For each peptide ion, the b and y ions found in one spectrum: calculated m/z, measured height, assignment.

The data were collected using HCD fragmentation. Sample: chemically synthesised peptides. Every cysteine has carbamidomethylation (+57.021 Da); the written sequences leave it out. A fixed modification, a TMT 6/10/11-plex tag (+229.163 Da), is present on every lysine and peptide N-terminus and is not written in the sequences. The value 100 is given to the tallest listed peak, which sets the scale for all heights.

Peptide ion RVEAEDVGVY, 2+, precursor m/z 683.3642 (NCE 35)
picco 182.081 int. 20 = y1
picco 281.150 int. 4 = y2
picco 386.271 int. 4 = b1
picco 407.735 int. 7 = b5++
picco 465.248 int. 100 = b6++
picco 514.782 int. 10 = b7++
picco 543.293 int. 46 = b8++
picco 592.827 int. 5 = b9++
picco 614.382 int. 3 = b3
picco 685.419 int. 1 = b4
picco 814.462 int. 4 = b5
picco 929.489 int. 23 = b6
picco 1028.557 int. 3 = b7
picco 1085.579 int. 18 = b8
picco 1184.647 int. 1 = b9

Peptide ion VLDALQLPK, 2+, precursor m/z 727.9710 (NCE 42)
picco 329.239 int. 42 = b1
picco 376.276 int. 54 = y1
picco 442.323 int. 14 = b2
picco 473.328 int. 100 = y2
picco 557.350 int. 54 = b3
picco 586.413 int. 15 = y3
picco 628.387 int. 29 = b4
picco 714.471 int. 8 = y4
picco 741.471 int. 21 = b5
picco 827.555 int. 2 = y5
picco 869.529 int. 24 = b6
picco 898.592 int. 4 = y6
picco 982.613 int. 8 = b7
picco 1013.619 int. 1 = y7
picco 1126.703 int. 1 = y8

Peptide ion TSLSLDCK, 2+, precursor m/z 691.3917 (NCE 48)
picco 331.218 int. 81 = b1
picco 376.276 int. 31 = y1
picco 418.250 int. 100 = b2
picco 531.334 int. 44 = b3
picco 536.306 int. 71 = y2
picco 618.366 int. 44 = b4
picco 651.333 int. 18 = y3
picco 731.450 int. 4 = b5
picco 764.417 int. 6 = y4
picco 846.477 int. 16 = b6
picco 851.449 int. 7 = y5
picco 964.534 int. 2 = y6

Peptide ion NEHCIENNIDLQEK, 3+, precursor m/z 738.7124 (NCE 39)
picco 305.661 int. 23 = b3++
picco 344.213 int. 8 = b1
picco 376.276 int. 44 = y1
picco 385.676 int. 100 = b4++
picco 442.218 int. 24 = b5++
picco 473.256 int. 36 = b2
picco 505.318 int. 44 = y2
picco 506.740 int. 40 = b6++
picco 563.761 int. 31 = b7++
picco 610.315 int. 58 = b3
picco 620.783 int. 17 = b8++
picco 633.377 int. 33 = y3
picco 677.325 int. 5 = b9++
picco 734.838 int. 5 = b10++
picco 746.461 int. 28 = y4
picco 770.345 int. 28 = b4
picco 861.488 int. 33 = y5
picco 883.429 int. 8 = b5
picco 974.572 int. 5 = y6
picco 1012.472 int. 6 = b6
picco 1240.558 int. 2 = b8

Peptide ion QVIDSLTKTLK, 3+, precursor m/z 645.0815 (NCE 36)
picco 358.229 int. 40 = b1
picco 376.276 int. 23 = y1
picco 457.297 int. 26 = b2
picco 474.336 int. 8 = y4++
picco 489.360 int. 13 = y2
picco 524.860 int. 13 = y5++
picco 570.381 int. 15 = b3
picco 581.402 int. 7 = y6++
picco 590.407 int. 21 = y3
picco 624.918 int. 100 = y7++
picco 672.419 int. 16 = b8++
picco 682.432 int. 22 = y8++
picco 685.408 int. 60 = b4
picco 722.942 int. 15 = b9++
picco 738.974 int. 39 = y9++
picco 772.440 int. 12 = b5
picco 779.484 int. 14 = b10++
picco 788.508 int. 54 = y10++
picco 885.524 int. 7 = b6
picco 947.665 int. 5 = y4
picco 986.572 int. 5 = b7
picco 1048.713 int. 6 = y5
picco 1248.829 int. 4 = y7
picco 1363.856 int. 5 = y8
picco 1476.940 int. 2 = y9
picco 1576.009 int. 2 = y10

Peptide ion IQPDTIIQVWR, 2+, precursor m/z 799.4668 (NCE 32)
picco 175.119 int. 36 = y1
picco 343.254 int. 95 = b1
picco 361.198 int. 9 = y2
picco 460.267 int. 6 = y3
picco 471.313 int. 100 = b2
picco 588.325 int. 8 = y4
picco 683.393 int. 40 = b4
picco 701.409 int. 9 = y5
picco 784.440 int. 14 = b5
picco 814.493 int. 5 = y6
picco 897.524 int. 27 = b6
picco 915.541 int. 49 = y7
picco 1010.608 int. 15 = b7
picco 1030.568 int. 5 = y8
picco 1127.621 int. 72 = y9
picco 1138.667 int. 15 = b8
picco 1237.735 int. 16 = b9
picco 1255.679 int. 39 = y10
picco 1423.815 int. 6 = b10